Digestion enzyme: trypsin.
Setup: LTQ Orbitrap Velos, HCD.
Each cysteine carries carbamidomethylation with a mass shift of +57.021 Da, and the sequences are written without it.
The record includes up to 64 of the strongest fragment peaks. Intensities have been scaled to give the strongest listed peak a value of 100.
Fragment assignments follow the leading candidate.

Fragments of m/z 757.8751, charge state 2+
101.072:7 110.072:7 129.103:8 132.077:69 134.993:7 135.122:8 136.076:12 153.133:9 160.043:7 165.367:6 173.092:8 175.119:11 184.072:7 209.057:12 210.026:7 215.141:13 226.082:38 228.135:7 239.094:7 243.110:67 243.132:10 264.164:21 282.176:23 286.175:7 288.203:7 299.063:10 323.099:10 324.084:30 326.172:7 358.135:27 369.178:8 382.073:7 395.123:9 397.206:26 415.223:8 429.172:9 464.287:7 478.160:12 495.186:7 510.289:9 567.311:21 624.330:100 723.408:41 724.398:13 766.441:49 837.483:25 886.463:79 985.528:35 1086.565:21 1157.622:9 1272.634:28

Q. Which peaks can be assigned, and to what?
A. 101.072 [imm Q], 135.122 [y1-18], 136.076 [imm Y], 153.133 [y1], 173.092 [int(AT)], 226.082 [b2-17], 228.135 [int(GGL)], 243.110 [b2], 264.164 [y2-18], 282.176 [y2], 358.135 [b3], 397.206 [y3], 429.172 [b4], 510.289 [y4], 567.311 [y5], 624.330 [y6], 723.408 [y7], 886.463 [y8], 985.528 [y9], 1086.565 [y10], 1157.622 [y11], 1272.634 [y12]

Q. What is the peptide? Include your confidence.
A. NQDATVYVGGLDEK(+6.02)
Probability: 99%

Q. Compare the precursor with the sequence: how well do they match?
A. The error is 0.0 ppm relative to the theoretical m/z of 757.8751.